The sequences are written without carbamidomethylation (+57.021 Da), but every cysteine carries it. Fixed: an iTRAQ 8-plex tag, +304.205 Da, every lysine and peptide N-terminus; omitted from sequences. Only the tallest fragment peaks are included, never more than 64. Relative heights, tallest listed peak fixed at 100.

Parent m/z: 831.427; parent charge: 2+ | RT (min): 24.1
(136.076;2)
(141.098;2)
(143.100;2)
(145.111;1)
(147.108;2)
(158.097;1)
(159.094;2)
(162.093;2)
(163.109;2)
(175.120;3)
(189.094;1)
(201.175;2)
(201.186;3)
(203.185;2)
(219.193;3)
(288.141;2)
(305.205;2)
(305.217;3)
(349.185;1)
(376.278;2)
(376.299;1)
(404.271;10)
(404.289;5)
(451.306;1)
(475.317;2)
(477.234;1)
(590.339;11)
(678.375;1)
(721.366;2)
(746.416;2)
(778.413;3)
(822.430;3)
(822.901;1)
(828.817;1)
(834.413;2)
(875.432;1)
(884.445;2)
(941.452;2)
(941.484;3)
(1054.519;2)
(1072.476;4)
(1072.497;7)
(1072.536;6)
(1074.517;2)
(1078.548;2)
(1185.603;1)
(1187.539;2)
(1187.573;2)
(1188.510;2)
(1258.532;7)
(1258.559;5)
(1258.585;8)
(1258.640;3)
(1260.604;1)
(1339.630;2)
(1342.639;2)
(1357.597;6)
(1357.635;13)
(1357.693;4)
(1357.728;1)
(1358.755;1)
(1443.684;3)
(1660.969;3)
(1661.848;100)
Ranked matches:
- VADMYTSLQSSR - 99%
PTMs: only the fixed ones; Formula: C63[13C]7H116N19[15N]O24S; Calculated mass: 1660.8397 Da; Matched intensity: 58%; Residues whose order the peaks leave open: T6-S7
Peak assignments: 136.076 is Imm-Y; 175.120 is y1; 349.185 is y3; 404.289 is b1; 475.317 is b2; 477.234 is y4; 590.339 is b3; 778.413 is y7; 822.430 is prec-H2O^2+; 822.901 is prec-NH3^2+; 884.445 is b5; 941.484 is y8; 1054.519 is b7-H2O; 1072.497 is y9; 1072.536 is b7; 1185.603 is b8; 1187.539 is y10; 1258.585 is y11; 1661.848 is prec

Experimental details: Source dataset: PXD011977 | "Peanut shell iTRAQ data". Sample origin: Arachis hypogaea. Sample details: run type: fraction series; material: shell; extract: high-pH reversed-phase peptide fraction; itraq channels: mixed treatment conditions. For digestion, trypsin was used. Measured on TripleTOF 5600.